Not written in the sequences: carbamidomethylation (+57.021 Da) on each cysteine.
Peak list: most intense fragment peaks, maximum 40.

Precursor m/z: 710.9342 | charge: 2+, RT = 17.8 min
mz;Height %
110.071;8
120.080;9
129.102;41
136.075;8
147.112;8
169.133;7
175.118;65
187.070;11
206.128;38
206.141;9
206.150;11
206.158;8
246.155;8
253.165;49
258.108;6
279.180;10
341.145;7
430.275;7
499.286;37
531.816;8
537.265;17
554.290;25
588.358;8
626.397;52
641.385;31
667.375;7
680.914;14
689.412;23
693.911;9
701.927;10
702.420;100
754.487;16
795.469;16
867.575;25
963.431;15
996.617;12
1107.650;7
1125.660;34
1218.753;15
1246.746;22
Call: [+26.0157]-LREELKPVALAR (0.85)
Modifications: an acetaldehyde adduct on the N-terminus | Calculated monoisotopic mass: 1419.8562 Da | Precursor mass error: -1.6 ppm | Share of listed intensity explained: 61% | Cleavages seen: 10 of 11 | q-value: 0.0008 | Measured neutral mass: 1419.854 Da
Ions assigned:
* 175.118 = y1
* 246.155 = y2
* 279.180 = b2-NH3
* 430.275 = y4
* 531.816 = b9^2+
* 537.265 = b4-NH3
* 554.290 = b4
* 588.358 = b10^2+
* 626.397 = y6
* 641.385 = y11^2+
* 667.375 = b5
* 701.927 = precursor-H2O^2+
* 702.420 = precursor-NH3^2+
* 754.487 = y7
* 795.469 = b6
* 867.575 = y8
* 996.617 = y9
* 1107.650 = y10-H2O
* 1125.660 = y10
* 1218.753 = a11
* 1246.746 = b11

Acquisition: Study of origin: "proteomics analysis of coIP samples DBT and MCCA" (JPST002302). The sample comes from Mus musculus. Experimental condition: treatment: anti-DBT antibody pull-down. The protease here was trypsin. Spectra were recorded on Q Exactive using HCD fragmentation.